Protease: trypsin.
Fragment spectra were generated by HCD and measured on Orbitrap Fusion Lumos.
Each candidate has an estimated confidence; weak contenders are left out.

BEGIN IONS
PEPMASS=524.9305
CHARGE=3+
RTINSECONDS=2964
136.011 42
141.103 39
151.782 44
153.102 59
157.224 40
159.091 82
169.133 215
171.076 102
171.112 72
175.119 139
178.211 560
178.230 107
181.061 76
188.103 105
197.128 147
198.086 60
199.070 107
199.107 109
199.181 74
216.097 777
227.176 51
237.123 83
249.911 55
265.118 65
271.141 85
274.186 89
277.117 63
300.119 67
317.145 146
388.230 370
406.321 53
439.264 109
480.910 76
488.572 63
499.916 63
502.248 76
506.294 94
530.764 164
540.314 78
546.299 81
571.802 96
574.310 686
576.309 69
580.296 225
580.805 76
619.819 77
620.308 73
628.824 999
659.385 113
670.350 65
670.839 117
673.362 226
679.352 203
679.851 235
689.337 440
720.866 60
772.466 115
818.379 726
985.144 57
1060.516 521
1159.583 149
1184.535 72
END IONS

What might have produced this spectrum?
  TNTPVK[GG]EDWNVR	almost certain, 99%

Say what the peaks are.
159.09 is imm(W), 169.13 is int(PV-CO), 171.11 is int(TP-CO), 175.12 is y1, 188.10 is a2, 197.13 is int(PV), 198.09 is b2-H2O, 199.07 is b2-NH3, 199.11 is int(TP), 216.10 is b2, 274.19 is y2, 300.12 is b3-NH3, 317.15 is b3, 388.23 is y3, 439.26 is int(PVK[GG]), 530.76 is y7 2+, 540.31 is int(TPVK[GG]), 574.31 is y4, 580.30 is y8 2+, 619.82 is y9-H2O 2+, 620.31 is y9-NH3 2+, 628.82 is y9 2+, 670.84 is y10-NH3 2+, 679.35 is y10 2+, 679.85 is y10 2+ iso1, 689.34 is y5, 818.38 is y6, 1060.52 is y7, 1159.58 is y8

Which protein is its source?
General transcription factor II-I (GTF2I, P78347), residues 556 to 567.

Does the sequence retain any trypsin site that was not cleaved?
None.